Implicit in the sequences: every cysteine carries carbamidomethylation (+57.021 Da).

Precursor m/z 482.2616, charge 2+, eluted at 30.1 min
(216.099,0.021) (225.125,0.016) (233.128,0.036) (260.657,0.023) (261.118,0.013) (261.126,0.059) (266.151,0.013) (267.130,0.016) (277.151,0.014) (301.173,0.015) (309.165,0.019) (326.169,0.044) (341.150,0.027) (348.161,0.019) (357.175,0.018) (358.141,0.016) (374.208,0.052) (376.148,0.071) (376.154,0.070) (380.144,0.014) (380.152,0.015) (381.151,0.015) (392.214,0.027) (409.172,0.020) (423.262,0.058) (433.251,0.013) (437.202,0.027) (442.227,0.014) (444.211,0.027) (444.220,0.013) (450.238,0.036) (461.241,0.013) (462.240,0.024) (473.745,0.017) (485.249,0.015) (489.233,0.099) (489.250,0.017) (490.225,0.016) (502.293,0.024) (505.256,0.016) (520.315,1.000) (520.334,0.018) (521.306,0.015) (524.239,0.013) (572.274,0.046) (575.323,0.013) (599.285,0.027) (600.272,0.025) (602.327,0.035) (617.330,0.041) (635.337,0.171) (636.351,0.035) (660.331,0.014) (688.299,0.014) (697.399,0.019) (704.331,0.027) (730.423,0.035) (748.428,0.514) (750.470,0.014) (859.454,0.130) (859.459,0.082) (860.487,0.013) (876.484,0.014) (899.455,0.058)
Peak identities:
423.262 y3 +YIK
520.315 y4 +P
635.337 y5 +D
748.428 y6 +L
876.484 y7 +Q
216.099 b2 +SQ
444.211 b4 +LD
704.331 b6 +PY
617.330 y5-H2O
730.423 y6-H2O
859.454 y7-NH3
524.239 b5-NH3
473.745 prec-NH3 2+
233.128 internal PY-CO
261.126 internal PY
374.208 internal PYI
376.154 internal DPY
489.233 internal LDPY
Best candidate: SQLDPYIK
Estimated confidence: 50%
Other candidates: SQIDPYIK (confidence 50%)
The I/L forms fit the peaks equally well.
Measured neutral mass: 962.509 Da

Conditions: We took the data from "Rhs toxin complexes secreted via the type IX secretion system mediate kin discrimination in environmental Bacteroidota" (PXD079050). The sample was obtained from Chryseobacterium nematophagum. Sample details: material: culture supernatant (secreted proteins); genotype: wild type; time: overnight culture; extract: TCA precipitation. The enzyme used for digestion was trypsin. Measurements were performed with timsTOF HT as the instrument.